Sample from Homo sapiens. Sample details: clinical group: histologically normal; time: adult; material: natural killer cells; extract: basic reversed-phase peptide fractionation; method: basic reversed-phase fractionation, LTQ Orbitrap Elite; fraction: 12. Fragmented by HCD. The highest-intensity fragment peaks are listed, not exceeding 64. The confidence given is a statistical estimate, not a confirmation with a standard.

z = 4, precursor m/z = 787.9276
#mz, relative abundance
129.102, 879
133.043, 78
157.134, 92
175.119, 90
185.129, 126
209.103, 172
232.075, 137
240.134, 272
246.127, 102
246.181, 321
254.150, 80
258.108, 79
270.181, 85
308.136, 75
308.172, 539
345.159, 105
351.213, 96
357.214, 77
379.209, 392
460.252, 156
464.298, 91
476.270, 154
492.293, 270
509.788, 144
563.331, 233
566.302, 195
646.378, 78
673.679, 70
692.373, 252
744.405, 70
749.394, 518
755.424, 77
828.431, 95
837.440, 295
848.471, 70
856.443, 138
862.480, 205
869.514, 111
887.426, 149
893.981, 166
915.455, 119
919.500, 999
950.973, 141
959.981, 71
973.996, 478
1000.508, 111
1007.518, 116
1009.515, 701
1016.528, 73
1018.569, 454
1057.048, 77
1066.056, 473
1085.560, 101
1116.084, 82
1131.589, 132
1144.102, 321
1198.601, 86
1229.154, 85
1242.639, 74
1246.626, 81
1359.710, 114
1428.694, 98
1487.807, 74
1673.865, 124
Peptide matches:
1. VAHALAEGLGVIAC(cam)IGEKLDEREAGITEKV: 0.99
Mods: carbamidomethylation on C14 | Error: +6.8 ppm | Protein's organism: Homo sapiens | Precursor neutral mass: 3147.681 Da
Peak annotations: 133.04 is imm(C(cam)), 157.13 is internal AL-CO, 185.13 is internal AL, 209.10 is internal AH, 232.08 is internal AC(cam), 246.18 is y2, 258.11 is internal AEG, 270.18 is internal LGV, 308.17 is b3, 345.16 is internal IAC(cam), 351.21 is a4, 357.21 is y3-H2O, 379.21 is b4, 460.25 is b10 2+, 464.30 is a5, 476.27 is y4, 492.29 is b5, 509.79 is b11 2+, 563.33 is b6, 566.30 is y10 2+, 646.38 is y6, 692.37 is b7, 744.41 is y13 2+, 749.39 is b8, 837.44 is y15 2+, 862.48 is b9, 893.98 is y16 2+, 919.50 is b10, 974.00 is y17 2+, 1000.51 is y18-H2O 2+, 1009.52 is y18 2+, 1018.57 is b11, 1057.05 is y19-H2O 2+, 1066.06 is y19 2+, 1144.10 is y21 2+, 1229.15 is y23 2+, 1246.63 is y11, 1359.71 is y12, 1487.81 is y13, 1673.87 is y15